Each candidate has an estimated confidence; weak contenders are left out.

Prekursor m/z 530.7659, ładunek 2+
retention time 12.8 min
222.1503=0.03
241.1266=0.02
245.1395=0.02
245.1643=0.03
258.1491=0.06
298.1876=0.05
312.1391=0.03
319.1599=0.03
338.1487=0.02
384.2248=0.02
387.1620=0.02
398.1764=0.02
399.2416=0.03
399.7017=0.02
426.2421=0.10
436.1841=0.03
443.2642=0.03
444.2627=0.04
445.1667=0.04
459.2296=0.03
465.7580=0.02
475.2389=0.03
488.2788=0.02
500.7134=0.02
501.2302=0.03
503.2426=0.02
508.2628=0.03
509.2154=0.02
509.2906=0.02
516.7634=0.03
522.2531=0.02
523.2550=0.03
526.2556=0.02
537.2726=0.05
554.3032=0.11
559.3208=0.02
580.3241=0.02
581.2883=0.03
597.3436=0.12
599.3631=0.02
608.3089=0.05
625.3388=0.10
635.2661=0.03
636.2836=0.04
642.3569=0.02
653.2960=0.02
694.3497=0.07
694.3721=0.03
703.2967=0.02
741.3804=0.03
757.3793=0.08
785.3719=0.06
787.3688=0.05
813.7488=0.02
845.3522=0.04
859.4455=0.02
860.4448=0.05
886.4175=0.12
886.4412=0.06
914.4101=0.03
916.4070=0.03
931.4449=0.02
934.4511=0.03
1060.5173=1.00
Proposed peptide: (fo)-RIQQAC(cam)EK
Confidence in the match: medium
Lower-ranked matches: none in contention
Precursor neutral mass: 1059.517 Da
Fragment matches: 298.1876 [b2] | 426.2421 [b3] | 436.1841 [y3] | 522.2531 [precursor-NH3²⁺] | 537.2726 [b4-NH3] | 554.3032 [b4] | 597.3436 [a5] | 608.3089 [b5-NH3] | 625.3388 [b5] | 757.3793 [a6] | 785.3719 [b6] | 886.4175 [a7] | 914.4101 [b7] | 1060.5173 [precursor]

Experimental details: The sample: extract: PBS wash with protease inhibitors. Digest: trypsin. Acquisition was done on timsTOF Pro.